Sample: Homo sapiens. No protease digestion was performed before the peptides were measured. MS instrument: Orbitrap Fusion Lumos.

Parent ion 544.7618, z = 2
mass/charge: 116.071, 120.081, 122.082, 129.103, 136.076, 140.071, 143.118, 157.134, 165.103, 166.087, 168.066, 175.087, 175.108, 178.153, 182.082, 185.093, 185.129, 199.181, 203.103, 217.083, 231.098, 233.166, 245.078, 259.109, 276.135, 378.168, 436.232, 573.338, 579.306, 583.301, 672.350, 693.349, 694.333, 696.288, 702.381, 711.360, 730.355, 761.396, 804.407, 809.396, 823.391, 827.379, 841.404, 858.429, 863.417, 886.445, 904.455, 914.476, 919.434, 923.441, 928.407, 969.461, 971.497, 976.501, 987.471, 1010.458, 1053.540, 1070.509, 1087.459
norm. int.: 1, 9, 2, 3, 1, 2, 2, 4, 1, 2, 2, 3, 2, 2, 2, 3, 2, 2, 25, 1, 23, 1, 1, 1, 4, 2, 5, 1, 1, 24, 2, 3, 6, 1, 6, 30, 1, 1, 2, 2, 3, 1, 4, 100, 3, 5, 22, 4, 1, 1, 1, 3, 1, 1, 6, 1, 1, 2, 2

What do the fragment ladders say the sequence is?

The precursor's neutral mass is 1087.509 Da, given m/z 544.7618 and charge 2+.

y fragments, read from the C-terminus, starting with one water and one proton (19.018):
y1 166.087: +147.069 = F
y(n) 436.232: +270.145 = a gap that fits N + R (order open)
y(n) 583.301: +147.069 = F
y(n) 711.360: +128.059 = Q
y(n) 858.429: +147.069 = F
y(n) 987.471: +129.042 = E
Interval from the last y ion to the full peptide (MH+): 101.05 = T

b fragments, read from the N-terminus, starting with one proton (1.007):
b2 231.098: +230.091 = a gap that fits E + T, or M + V (order open)
b3 378.168: +147.070 = F
b(n) 809.396: +431.228 = a gap that this step does not resolve
b(n) 923.441: +114.045 = possibly N, or G + G
From: last b ion; to: whole peptide (MH+ - H2O); difference: 147.06 = F

b 809.396 plus y 436.232 differs from the neutral mass plus two protons by 156.10 = R

What the steps support is TEFQFR<gap 114.045>F; they leave the rest open.

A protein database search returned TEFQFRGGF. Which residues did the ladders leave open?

- GG: calculated 114.043, observed 114.045
Total: 1087.509 Da calculated, 1087.509 Da from the precursor.

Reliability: secure
Peak assignments: 166.09 y1+; 436.23 y4+; 583.30 y5+; 711.36 y6+; 858.43 y7+; 987.47 y8+; 231.10 b2+; 378.17 b3+; 809.40 b6+; 923.44 b8+; 694.33 y6-NH3+; 841.40 y7-NH3+; 969.46 y8-H2O+; 203.10 a2+; 276.14 internal FQ; 579.31 internal FQFR; 120.08 F immonium